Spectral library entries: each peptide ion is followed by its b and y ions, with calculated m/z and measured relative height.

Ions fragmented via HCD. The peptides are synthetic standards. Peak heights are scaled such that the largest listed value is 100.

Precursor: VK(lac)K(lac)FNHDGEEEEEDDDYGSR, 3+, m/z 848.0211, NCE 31
160.090	1 y3^2+,
175.119	31 y1,
262.151	7 y2,
299.135	1 y5^2+,
300.192	100 b2,
319.172	38 y3,
356.648	1 y6^2+,
478.683	2 y8^2+,
482.236	73 y4,
500.308	31 b3,
507.256	7 b7^2+,
535.767	4 b8^2+,
597.263	38 y5,
600.288	18 b9^2+,
647.376	4 b4,
664.810	18 b10^2+,
712.290	35 y6,
729.331	5 b11^2+,
761.419	1 b5,
793.852	3 b12^2+,
827.317	51 y7,
891.322	20 y15^2+,
898.478	4 b6,
948.344	12 y16^2+,
956.359	60 y8,
1013.505	4 b7,
1021.878	17 y17^2+,
1070.526	4 b8,
1085.402	54 y9,
1112.445	1 b17^2+,
1121.936	64 y18^2+,
1199.569	16 b9,
1214.444	34 y10,
1221.994	11 y19^2+,
1328.612	12 b10,
1343.487	13 y11,
1457.654	3 b11,
1472.530	3 y12,
1529.551	9 y13,
1586.697	1 b12,
1644.578	6 y14,
1781.637	1 y15,
1895.680	1 y16

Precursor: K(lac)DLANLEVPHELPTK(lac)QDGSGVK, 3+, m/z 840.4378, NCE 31
147.113	14 y1,
246.181	1 y2,
303.203	6 y3,
316.150	100 b2,
390.235	6 y4,
428.724	1 b7^2+,
429.234	64 b3,
447.256	21 y5,
478.258	3 b8^2+,
500.271	12 b4,
544.783	8 y10^2+,
562.283	7 y6,
601.325	1 y11^2+,
659.836	2 b11^2+,
665.846	1 y12^2+,
690.342	8 y7,
727.398	10 b6,
734.376	11 y13^2+,
782.902	47 y14^2+,
832.436	10 y15^2+,
856.441	3 b7,
890.458	5 y8,
896.957	9 y16^2+,
953.499	11 y17^2+,
955.509	1 b8,
979.515	1 b16^2+,
991.505	5 y9,
1010.521	18 y18^2+,
1037.029	1 b17^2+,
1046.039	18 y19^2+,
1088.558	58 y10,
1102.582	18 y20^2+,
1160.095	8 y21^2+,
1201.642	21 y11,
1330.685	12 y12,
1431.748	1 b12,
1467.744	6 y13,
1528.801	1 b13,
1564.797	27 y14,
1629.848	1 b14,
1663.865	1 y15,
1792.908	1 y16

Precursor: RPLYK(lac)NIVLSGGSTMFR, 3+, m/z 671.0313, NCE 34
175.119	83 y1,
365.716	14 b5^2+,
422.737	19 b6^2+,
479.279	50 b7^2+,
698.329	35 y6,
730.425	27 b5,
755.350	59 y7,
842.383	100 y8,
844.468	57 b6,
845.453	35 b15^2+,
955.467	83 y9,
957.552	66 b7,
1054.535	22 y10,
1056.620	30 b8

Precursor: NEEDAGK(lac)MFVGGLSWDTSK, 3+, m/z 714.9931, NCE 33
147.113	100 y1,
244.093	45 b2,
335.193	17 y3,
408.672	12 b7^2+,
450.219	23 y4,
597.261	21 b10^2+,
636.299	16 y5,
723.331	34 y6,
816.337	27 b7,
836.415	13 y7,
950.443	68 y17^2+,
950.458	68 y9,
1049.526	23 y10,
1193.514	81 b10

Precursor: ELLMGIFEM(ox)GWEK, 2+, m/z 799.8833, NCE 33
147.113	12 y1,
243.134	100 b2,
276.155	7 y2,
356.218	25 b3,
462.235	9 y3,
487.258	2 b4,
519.256	22 y4,
544.280	6 b5,
666.292	16 y5,
795.334	13 y6,
942.403	43 y7,
1055.487	10 y8,
1112.508	51 y9,
1243.549	28 y10,
1356.633	9 y11

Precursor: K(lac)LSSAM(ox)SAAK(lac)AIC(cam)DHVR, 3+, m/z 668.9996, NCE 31
175.119	24 y1,
201.123	100 b3^2+,
206.127	4 y3^2+,
263.640	1 y4^2+,
274.187	11 y2,
314.207	24 b2,
343.656	1 y5^2+,
353.676	6 b6^2+,
397.192	7 b7^2+,
401.239	20 b3,
411.246	31 y3,
432.710	2 b8^2+,
468.229	3 b9^2+,
488.271	2 b4,
526.273	17 y4,
559.309	10 b5,
568.287	4 b10^2+,
686.304	19 y5,
793.376	4 b7,
799.388	1 y6,
864.413	13 b8,
866.406	2 b15^2+,
870.425	1 y7,
902.938	4 y16^2+,
935.450	4 b9,
1070.541	2 y8,
1135.566	1 b10,
1141.578	1 y9

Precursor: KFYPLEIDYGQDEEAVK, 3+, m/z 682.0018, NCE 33
147.113	53 y1,
246.181	16 y2,
276.171	11 b2,
317.218	23 y3,
439.234	41 b3,
446.252	11 b7^2+,
446.261	11 y4,
536.287	10 b4,
575.304	20 y5,
649.371	26 b5,
690.330	46 y6,
778.413	98 b6,
818.389	21 y7,
875.411	100 y8,
891.497	9 b7,
899.912	23 b15^2+,
1006.524	77 b8,
1038.474	44 y9,
1153.501	43 y10

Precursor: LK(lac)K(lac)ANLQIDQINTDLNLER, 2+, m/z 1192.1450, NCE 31
175.119	39 y1,
304.162	27 y2,
314.207	85 b2,
417.246	21 y3,
514.324	100 b3,
531.289	35 y4,
544.291	1 y9^2+,
585.361	39 b4,
644.373	37 y5,
699.404	23 b5,
705.404	1 b11^2+,
722.376	1 y12^2+,
759.400	22 y6,
786.405	1 y13^2+,
812.488	50 b6,
842.947	1 y14^2+,
860.447	24 y7,
899.968	1 y15^2+,
935.487	1 y16^2+,
940.546	13 b7,
974.490	72 y8,
984.026	1 b16^2+,
1035.545	6 y17^2+,
1053.630	11 b8,
1087.574	28 y9,
1135.603	2 y18^2+,
1168.657	4 b9,
1215.633	27 y10,
1296.716	4 b10,
1330.660	63 y11,
1409.800	3 b11,
1443.744	40 y12,
1523.843	1 b12,
1571.802	38 y13,
1684.886	14 y14,
1739.917	1 b14,
1798.929	12 y15,
1869.966	14 y16

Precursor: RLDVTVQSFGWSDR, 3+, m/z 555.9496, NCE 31
175.119	51 y1,
270.192	2 b2,
282.132	12 y4^2+,
290.146	11 y2,
293.171	3 b5^2+,
342.706	1 b6^2+,
377.178	37 y3,
384.177	5 y6^2+,
385.219	29 b3,
406.735	4 b7^2+,
427.693	1 y7^2+,
450.251	14 b8^2+,
484.288	24 b4,
541.257	1 y9^2+,
552.296	1 b10^2+,
563.257	31 y4,
585.336	83 b5,
620.279	100 y5,
684.404	48 b6,
688.852	1 b12^2+,
746.365	1 b13^2+,
767.347	34 y6,
812.462	29 b7,
854.379	59 y7,
899.495	16 b8,
982.438	18 y8,
1046.563	1 b9,
1081.506	1 y9,
1103.584	2 b10

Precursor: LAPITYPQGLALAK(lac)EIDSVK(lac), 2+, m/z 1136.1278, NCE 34
185.128	8 b2,
282.181	13 b3,
395.265	7 b4,
762.388	15 y6,
806.943	13 y14^2+,
962.504	22 y7,
1033.541	26 y8,
1054.593	5 b10,
1146.625	19 y9,
1217.662	22 y10,
1387.768	19 y12,
1612.879	100 y14,
1775.943	9 y15

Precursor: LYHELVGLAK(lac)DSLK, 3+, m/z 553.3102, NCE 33
147.113	22 y1,
260.197	18 y2,
347.229	16 y3,
367.208	12 y6^2+,
414.214	14 b3,
423.750	8 y7^2+,
462.256	23 y4,
463.261	5 b8^2+,
543.256	41 b4,
656.340	31 b5,
656.351	31 b11^2+,
662.372	52 y5,
733.409	100 y6,
755.409	11 b6,
812.430	36 b7,
903.515	38 y8,
925.514	5 b8,
996.551	5 b9

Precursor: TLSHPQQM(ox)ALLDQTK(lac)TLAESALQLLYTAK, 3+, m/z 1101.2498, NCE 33
147.113	70 y1,
215.139	47 b2,
218.150	35 y2,
298.176	11 y5^2+,
302.171	21 b3,
319.198	49 y3,
439.230	28 b4,
470.221	21 b8^2+,
482.261	86 y4,
505.740	30 b9^2+,
562.282	22 b10^2+,
595.345	43 y5,
664.341	14 b6,
708.429	36 y6,
939.435	19 b8,
941.472	19 b16^2+,
949.572	58 y8,
1010.472	46 b9,
1020.609	39 y9,
1107.641	57 y10,
1123.556	60 b10,
1236.641	100 b11,
1307.721	92 y12,
1351.667	39 b12,
1479.726	37 b13,
1521.852	51 y14,
1580.774	27 b14